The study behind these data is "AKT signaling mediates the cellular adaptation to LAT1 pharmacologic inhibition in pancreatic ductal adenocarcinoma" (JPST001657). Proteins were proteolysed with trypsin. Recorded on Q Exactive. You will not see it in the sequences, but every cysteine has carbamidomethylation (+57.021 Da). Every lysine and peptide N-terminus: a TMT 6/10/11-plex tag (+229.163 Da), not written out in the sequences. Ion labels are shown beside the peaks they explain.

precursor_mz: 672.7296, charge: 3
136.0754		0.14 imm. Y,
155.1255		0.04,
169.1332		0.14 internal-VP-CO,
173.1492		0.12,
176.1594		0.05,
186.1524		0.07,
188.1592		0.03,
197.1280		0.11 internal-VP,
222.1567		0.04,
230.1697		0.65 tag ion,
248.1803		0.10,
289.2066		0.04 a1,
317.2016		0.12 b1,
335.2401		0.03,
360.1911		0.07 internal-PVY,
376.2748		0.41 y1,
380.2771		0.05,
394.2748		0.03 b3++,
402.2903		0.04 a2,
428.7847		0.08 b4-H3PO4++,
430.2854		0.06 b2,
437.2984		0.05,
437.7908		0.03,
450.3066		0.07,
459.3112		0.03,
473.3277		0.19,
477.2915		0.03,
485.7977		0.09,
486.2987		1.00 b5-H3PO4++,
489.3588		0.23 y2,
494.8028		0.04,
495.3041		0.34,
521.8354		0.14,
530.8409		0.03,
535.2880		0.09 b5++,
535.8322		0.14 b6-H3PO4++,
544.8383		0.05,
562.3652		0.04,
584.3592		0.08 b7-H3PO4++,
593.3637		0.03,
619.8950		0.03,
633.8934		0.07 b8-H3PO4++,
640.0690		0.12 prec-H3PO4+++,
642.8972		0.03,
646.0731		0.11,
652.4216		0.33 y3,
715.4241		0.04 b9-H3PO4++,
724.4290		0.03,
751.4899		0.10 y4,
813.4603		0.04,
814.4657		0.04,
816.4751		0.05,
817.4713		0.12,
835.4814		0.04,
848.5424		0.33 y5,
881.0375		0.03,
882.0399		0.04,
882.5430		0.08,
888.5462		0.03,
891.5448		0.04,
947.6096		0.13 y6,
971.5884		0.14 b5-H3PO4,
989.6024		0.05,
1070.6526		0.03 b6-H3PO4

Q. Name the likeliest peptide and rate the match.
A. SIKS(ph)DVPVYLK 99%

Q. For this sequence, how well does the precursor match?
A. Referenced to the computed m/z of 672.7298, the error is -0.3 ppm.

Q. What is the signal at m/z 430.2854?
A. Identity of m/z 430.2854: b2 - the first 2 residues (SI), charge 1+.

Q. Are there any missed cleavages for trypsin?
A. n = 1; after K3.

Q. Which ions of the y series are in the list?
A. y1, y2, y3, y4, y5 and y6.